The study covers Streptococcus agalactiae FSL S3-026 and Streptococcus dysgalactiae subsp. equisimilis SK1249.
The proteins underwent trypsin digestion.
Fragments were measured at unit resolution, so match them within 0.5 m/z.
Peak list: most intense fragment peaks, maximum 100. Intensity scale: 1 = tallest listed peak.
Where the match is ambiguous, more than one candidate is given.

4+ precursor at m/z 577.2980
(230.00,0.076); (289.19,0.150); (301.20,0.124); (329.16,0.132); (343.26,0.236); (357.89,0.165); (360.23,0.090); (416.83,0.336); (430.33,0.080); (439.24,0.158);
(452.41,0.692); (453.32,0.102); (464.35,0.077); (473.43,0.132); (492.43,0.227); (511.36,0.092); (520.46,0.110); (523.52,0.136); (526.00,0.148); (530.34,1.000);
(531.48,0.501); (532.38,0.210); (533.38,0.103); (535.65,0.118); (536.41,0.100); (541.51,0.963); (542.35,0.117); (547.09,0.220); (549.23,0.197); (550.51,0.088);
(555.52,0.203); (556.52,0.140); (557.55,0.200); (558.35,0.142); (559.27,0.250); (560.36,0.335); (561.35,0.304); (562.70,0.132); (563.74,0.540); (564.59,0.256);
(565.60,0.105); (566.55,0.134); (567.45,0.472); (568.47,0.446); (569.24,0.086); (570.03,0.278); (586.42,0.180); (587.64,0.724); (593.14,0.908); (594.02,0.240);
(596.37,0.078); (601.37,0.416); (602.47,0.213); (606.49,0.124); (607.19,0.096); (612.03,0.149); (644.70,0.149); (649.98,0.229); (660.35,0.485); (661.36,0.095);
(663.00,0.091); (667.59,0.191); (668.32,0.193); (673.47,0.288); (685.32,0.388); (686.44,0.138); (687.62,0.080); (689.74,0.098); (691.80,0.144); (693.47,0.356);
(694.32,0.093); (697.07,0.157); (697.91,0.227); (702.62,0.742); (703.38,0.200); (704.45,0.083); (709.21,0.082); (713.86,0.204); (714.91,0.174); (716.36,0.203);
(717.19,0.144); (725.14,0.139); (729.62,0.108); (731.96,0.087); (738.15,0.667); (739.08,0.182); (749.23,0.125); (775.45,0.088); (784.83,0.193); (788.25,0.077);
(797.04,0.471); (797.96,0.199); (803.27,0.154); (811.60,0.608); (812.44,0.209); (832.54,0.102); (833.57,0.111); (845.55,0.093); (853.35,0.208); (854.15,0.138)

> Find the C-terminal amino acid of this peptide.
Lysine, written K.

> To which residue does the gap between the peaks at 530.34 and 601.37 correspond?
The difference is 71.03, which corresponds to alanine (A), residue mass 71.04.

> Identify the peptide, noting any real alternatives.
DNVASVVFADNEPAYLAGIAAAK (99%)

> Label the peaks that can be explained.
  289.19 y3
  360.23 y4
  473.43 y5
  530.34 y6
  601.37 y7
  523.52 y11++
  587.64 y12++
  702.62 y14++
  738.15 y15++
  811.60 y16++
  230.00 b2
  329.16 b3
  586.42 b6
  685.32 b7
  832.54 b8
  797.04 b15++
  602.47 y7 isotope
  686.44 b7 isotope

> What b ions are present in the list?
b2, b3, b6, b7, b8 and b15.

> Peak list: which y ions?
y3, y4, y5, y6, y7, y11, y12, y14, y15 and y16.